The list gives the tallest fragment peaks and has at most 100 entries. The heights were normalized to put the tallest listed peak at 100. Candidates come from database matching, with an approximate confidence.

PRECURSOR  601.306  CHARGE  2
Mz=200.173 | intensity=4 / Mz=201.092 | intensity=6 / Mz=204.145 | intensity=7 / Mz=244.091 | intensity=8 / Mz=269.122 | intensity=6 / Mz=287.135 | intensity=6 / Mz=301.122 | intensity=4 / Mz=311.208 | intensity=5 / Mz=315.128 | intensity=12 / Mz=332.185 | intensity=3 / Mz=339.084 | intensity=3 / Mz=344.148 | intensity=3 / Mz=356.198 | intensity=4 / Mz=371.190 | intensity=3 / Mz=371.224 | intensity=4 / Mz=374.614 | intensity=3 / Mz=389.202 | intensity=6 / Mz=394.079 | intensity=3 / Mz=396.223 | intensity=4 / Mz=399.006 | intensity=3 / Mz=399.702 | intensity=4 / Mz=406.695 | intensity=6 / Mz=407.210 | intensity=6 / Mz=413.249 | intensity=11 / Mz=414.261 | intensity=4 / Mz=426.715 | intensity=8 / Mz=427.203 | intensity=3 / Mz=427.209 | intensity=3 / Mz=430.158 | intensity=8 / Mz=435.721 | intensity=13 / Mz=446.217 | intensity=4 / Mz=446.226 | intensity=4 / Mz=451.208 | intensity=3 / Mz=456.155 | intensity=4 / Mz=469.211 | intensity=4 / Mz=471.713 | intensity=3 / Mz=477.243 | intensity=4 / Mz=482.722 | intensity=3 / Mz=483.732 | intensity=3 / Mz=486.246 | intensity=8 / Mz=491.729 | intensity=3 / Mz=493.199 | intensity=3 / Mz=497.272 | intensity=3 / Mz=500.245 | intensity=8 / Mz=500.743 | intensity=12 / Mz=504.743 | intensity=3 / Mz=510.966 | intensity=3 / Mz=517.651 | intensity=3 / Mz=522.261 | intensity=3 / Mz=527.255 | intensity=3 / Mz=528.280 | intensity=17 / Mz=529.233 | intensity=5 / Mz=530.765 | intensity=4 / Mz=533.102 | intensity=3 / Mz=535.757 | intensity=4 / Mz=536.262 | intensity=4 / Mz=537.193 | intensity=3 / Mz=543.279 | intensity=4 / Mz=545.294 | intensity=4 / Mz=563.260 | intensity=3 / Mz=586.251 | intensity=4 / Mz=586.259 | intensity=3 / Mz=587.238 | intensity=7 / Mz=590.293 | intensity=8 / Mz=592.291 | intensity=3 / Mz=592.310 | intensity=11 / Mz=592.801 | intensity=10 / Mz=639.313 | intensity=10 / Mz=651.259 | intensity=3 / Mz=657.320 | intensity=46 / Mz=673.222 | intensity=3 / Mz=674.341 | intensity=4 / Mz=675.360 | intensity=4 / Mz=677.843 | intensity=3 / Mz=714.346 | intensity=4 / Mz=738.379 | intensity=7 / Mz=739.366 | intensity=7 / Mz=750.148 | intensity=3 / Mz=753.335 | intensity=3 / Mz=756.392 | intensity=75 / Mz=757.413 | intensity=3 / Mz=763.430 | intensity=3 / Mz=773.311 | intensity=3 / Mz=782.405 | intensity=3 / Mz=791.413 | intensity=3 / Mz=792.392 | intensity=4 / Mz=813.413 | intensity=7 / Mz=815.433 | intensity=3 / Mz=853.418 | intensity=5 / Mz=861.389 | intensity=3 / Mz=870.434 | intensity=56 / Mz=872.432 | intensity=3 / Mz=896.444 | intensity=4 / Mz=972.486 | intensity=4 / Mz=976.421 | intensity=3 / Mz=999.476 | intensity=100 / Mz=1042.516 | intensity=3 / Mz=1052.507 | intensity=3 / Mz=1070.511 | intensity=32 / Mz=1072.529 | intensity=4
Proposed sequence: KVNADEVGGEAL
Chance of being right: 99%
Also possible: none close
Modified residues: none | Theoretical neutral mass: 1200.5986 Da | Matched intensity: 64% | Bonds covered: 8 of 11 | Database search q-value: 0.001 | Residues the ladder does not order: K1-A4
Labelled peaks: {"y3": 332.185, "y4": 389.202, "y5": 446.226, "y6": 545.294, "y7": 674.341, "b4": 413.249, "b5": 528.280, "b6": 657.320, "b7": 756.392, "b8": 813.413, "b8²⁺": 407.210, "b9": 870.434, "b9²⁺": 435.721, "b10": 999.476, "b10²⁺": 500.245, "b11": 1070.511, "b11²⁺": 535.757, "y4-H2O": 371.190, "b4-NH3": 396.223, "b6-H2O": 639.313, "b7-H2O": 738.379, "b7-NH3": 739.366, "b9-H2O²⁺": 426.715, "b9-NH3²⁺": 427.209, "b10-NH3²⁺": 491.729, "b11-H2O": 1052.507, "a11": 1042.516, "precursor-NH3²⁺": 592.801, "int. GGE": 244.091, "int. GGEA": 315.128, "int. DEV": 344.148, "int. NADE": 430.158, "b11²⁺ M+1": 536.262}

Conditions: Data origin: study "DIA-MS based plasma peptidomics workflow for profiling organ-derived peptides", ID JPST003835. Biological source: Mus musculus. The analysis was done without digesting the sample with a protease. Spectrometer: timsTOF HT.